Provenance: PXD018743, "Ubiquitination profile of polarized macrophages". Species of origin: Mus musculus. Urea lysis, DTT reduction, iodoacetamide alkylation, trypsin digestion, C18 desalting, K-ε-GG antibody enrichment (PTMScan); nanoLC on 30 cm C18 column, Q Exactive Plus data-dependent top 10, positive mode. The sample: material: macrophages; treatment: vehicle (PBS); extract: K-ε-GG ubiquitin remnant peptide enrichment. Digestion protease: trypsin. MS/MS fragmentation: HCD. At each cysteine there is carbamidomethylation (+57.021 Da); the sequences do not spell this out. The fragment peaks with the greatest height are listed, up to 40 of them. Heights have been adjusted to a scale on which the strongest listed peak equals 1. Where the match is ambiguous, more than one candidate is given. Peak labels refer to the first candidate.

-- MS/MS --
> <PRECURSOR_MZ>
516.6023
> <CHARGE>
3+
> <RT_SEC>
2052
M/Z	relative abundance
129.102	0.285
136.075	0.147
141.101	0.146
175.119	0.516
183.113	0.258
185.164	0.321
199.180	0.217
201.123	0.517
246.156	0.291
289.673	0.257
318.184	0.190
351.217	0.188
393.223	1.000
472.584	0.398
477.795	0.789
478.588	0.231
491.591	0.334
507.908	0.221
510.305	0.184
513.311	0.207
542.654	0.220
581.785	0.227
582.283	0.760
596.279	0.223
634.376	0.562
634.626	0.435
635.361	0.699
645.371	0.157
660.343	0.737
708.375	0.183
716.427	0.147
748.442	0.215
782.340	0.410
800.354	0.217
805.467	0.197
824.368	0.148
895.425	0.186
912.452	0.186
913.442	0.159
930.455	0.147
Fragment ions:
175.119 → y1+
201.123 → a2+
246.156 → y2+
318.184 → y4++
393.223 → y3+
596.279 → b5-H2O+
635.361 → y4+
660.343 → y10++
748.442 → y5+
782.340 → b7-H2O+
800.354 → b7+
805.467 → y6+
895.425 → b8-H2O+
913.442 → b8+
Candidate: EVDRNEGLK(gg)FAR (99%)
Modifications: a diglycine remnant of ubiquitin on K9
Molecular formula: C65H106N22O22
Calculated mass: 1546.7852 Da
Precursor error: -0.1 ppm
Intensity explained: 43%
Backbone bonds with an ion: 7 of 11
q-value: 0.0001
Taxon: Mus musculus
Precursor neutral mass: 1546.785 Da